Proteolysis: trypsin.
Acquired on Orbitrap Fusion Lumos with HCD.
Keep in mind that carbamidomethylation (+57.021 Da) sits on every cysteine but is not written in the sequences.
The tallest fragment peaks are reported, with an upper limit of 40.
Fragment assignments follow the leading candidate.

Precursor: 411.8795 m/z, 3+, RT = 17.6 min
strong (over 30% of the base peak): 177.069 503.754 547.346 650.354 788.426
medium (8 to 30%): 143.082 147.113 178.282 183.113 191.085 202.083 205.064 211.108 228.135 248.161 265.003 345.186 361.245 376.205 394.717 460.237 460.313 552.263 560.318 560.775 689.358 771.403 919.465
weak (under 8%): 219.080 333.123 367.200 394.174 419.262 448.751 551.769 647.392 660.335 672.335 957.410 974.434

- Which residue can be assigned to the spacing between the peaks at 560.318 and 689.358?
  The peaks are 129.040 apart, matching glutamate (E) with residue mass 129.043.

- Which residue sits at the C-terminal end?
  Lysine, K.

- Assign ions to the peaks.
  147.11: y1 +K
560.32: y4 +RQE
689.36: y5 +E
345.19: y5^2
788.43: y6 +V
394.72: y6^2
919.47: y7 +M
460.24: y7^2
503.75: y8^2 +S
560.78: y9^2 +N
228.14: b2 +LN
672.34: y5-NH3
771.40: y6-NH3
551.77: y9-H2O^2
552.26: y9-NH3^2
211.11: b2-NH3
333.12: internal NSM

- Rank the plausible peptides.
  LNSMVERQEK
ID confidence: 0.99

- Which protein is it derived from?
  TATA element modulatory factor (TMF1, P82094, Homo sapiens), residues 628 to 637.

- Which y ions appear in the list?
  y1, y4, y5, y6, y7, y8 and y9.